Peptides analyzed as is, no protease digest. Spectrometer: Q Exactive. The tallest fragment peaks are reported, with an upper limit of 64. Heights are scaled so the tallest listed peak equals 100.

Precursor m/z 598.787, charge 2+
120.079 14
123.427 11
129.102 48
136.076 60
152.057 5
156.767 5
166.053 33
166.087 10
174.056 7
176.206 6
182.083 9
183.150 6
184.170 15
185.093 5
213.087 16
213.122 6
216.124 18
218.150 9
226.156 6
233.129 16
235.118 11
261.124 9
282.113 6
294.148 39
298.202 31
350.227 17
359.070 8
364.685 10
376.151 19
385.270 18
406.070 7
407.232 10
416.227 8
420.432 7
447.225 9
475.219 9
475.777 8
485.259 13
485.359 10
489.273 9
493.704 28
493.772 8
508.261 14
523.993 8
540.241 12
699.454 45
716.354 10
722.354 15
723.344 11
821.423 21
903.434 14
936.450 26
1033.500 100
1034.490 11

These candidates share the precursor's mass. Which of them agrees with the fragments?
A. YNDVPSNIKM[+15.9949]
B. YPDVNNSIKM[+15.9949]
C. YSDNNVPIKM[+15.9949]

B: YPDVNNSIKM[+15.9949]. Matched fragment ions of the b and y series: 5 for A, 11 for B and 6 for C.

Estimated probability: 99%
Peaks accounted for: 136.076 [imm(Y)], 166.053 [y1], 185.093 [internal-PD-CO], 213.087 [internal-PD], 233.129 [a2], 261.124 [b2], 294.148 [y2], 376.151 [b3], 407.232 [y3], 447.225 [a4], 475.219 [b4], 540.241 [internal-PDVNN], 722.354 [y6], 821.423 [y7], 903.434 [b8], 936.450 [y8], 1033.500 [y9]